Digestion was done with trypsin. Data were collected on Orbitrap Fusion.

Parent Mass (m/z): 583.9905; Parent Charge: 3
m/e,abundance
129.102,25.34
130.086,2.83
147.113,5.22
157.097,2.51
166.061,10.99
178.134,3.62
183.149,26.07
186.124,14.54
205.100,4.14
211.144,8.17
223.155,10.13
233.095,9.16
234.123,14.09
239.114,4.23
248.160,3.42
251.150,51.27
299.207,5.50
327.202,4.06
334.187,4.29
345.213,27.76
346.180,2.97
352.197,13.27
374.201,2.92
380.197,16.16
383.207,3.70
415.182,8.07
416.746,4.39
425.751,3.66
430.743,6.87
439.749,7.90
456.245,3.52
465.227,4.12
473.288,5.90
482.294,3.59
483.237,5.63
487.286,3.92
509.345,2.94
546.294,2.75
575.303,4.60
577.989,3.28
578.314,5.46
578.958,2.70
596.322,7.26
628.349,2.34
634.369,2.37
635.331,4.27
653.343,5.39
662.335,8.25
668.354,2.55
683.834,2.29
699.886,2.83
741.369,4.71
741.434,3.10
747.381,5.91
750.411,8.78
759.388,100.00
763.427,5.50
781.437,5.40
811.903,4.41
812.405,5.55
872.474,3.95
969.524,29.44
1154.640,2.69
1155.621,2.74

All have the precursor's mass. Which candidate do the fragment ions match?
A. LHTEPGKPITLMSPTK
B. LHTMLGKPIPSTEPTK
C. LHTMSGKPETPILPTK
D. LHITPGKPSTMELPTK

B
Per candidate, the matched b and y ions number 9 for A, 20 for B, 9 for C and 5 for D.

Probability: 0.99
Labelled peaks: 759.39 is y(7), 251.15 is b(2), 969.52 is y(9), 345.21 is y(3), 183.15 is int PI-CO, 129.10 is y(1)-H2O, 380.20 is y(7) 2+, 186.12 is int GK, 352.20 is b(3), 223.16 is a(2), 233.10 is int TM, 750.41 is y(14) 2+, 662.34 is y(6), 211.14 is int PI, 415.18 is int PSTE, 439.75 is b(8) 2+, 596.32 is b(5), 430.74 is b(8)-H2O 2+, 483.24 is b(4), 299.21 is int LGK, 763.43 is b(7)-H2O, 578.31 is precursor-NH3 3+, 781.44 is b(7), 653.34 is b(6), 147.11 is y(1), 575.30 is y(5), 334.19 is b(3)-H2O, 635.33 is b(6)-H2O, 239.11 is int HT, 205.10 is int TM-CO, 465.23 is b(4)-H2O, 327.20 is y(3)-H2O, 872.47 is y(8), 487.29 is b(9)-H2O 2+, 456.25 is y(4)-H2O, 248.16 is y(2), 577.99 is precursor-H2O 3+, 346.18 is int TML, 130.09 is y(1)-NH3, 699.89 is y(13) 2+, 546.29 is y(15) 3+, 1154.64 is y(11), 634.37 is y(12) 2+